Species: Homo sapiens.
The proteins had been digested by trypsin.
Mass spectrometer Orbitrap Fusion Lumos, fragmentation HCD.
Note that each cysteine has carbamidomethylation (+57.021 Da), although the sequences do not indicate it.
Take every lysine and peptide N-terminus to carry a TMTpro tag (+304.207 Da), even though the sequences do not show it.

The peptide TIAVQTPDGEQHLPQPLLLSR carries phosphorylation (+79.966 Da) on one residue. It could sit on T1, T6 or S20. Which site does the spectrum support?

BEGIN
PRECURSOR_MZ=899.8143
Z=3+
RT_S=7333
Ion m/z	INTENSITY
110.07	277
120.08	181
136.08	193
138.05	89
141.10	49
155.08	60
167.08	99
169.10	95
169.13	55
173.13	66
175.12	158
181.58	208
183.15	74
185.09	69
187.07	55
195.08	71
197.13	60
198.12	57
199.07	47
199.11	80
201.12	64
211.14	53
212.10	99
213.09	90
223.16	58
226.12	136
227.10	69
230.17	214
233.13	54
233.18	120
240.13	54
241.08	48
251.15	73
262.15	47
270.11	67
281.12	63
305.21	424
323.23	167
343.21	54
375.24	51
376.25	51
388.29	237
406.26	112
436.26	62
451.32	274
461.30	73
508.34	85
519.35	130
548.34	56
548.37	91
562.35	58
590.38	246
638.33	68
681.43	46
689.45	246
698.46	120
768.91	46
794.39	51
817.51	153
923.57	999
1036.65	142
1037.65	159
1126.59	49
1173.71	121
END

Site = T6; peptide = TIAVQT(ph)PDGEQHLPQPLLLSR. T6 fits b3 at 590.38, b4 at 689.45 and b5 at 817.51; the alternative, T1, fails to. Putting the modification on T6 matches y8 at 923.57, y9 at 1036.65 and y10 at 1173.71; putting it on S20 does not.

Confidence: firm, 99%
Marked peaks:
175.12  y1 +R
262.15  y2 +S
375.24  y3 +L
698.46  y6 +PLL
923.57  y8 +PQ
1036.65  y9 +L
1173.71  y10 +H
406.26  b1 +T
519.35  b2 +I
590.38  b3 +A
689.45  b4 +V
817.51  b5 +Q
681.43  y6-NH3
270.11  internal PDG
436.26  internal LPQP
110.07  imm. H
305.21  intact tag
1037.65  y9 13C